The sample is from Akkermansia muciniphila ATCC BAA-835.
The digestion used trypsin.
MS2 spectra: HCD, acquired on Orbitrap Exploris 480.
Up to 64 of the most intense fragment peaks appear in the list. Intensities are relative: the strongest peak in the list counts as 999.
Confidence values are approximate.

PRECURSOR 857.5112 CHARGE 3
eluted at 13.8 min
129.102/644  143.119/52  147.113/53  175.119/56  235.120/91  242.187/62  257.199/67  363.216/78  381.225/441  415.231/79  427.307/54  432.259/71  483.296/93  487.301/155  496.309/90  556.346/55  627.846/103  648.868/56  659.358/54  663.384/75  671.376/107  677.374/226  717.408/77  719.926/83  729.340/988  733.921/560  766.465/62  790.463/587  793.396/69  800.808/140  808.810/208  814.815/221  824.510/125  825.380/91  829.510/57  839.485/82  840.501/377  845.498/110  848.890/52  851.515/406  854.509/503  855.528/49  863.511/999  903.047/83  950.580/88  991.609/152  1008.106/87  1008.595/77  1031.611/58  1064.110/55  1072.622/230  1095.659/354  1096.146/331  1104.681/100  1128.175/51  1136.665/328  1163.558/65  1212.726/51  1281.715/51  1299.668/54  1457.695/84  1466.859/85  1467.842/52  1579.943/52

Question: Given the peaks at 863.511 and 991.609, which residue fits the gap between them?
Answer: Observed difference: 128.098. Matching residue: lysine (K). Residue mass: 128.095.

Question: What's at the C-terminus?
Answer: Lysine, symbol K.

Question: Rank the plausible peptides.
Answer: GLKKEDIERGQVIIKPGTVKPHK [confident, 99%]

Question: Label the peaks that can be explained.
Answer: 129.102 (y1-18), 143.119 (a2), 147.113 (y1), 235.120 (internal-PH), 242.187 (internal-LK), 257.199 (internal-KK), 363.216 (y3-18), 381.225 (y3), 427.307 (b4), 432.259 (y8^2), 483.296 (internal-PGTVK), 487.301 (y9-18^2), 496.309 (y9^2), 556.346 (b5), 627.846 (b11^2), 671.376 (b6), 677.374 (b12^2), 733.921 (b13^2), 766.465 (y7), 790.463 (b14^2), 800.808 (y21^3), 829.510 (y15^2), 845.498 (y8-18), 851.515 (prec-18^3), 854.509 (b15^2), 863.511 (y8), 903.047 (b16^2), 950.580 (y17^2), 991.609 (y9), 1008.106 (y18^2), 1031.611 (b19^2), 1064.110 (y19-17^2), 1072.622 (y19^2), 1095.659 (b20^2), 1104.681 (y10), 1136.665 (y20^2), 1212.726 (b22^2), 1466.859 (b13), 1579.943 (b14)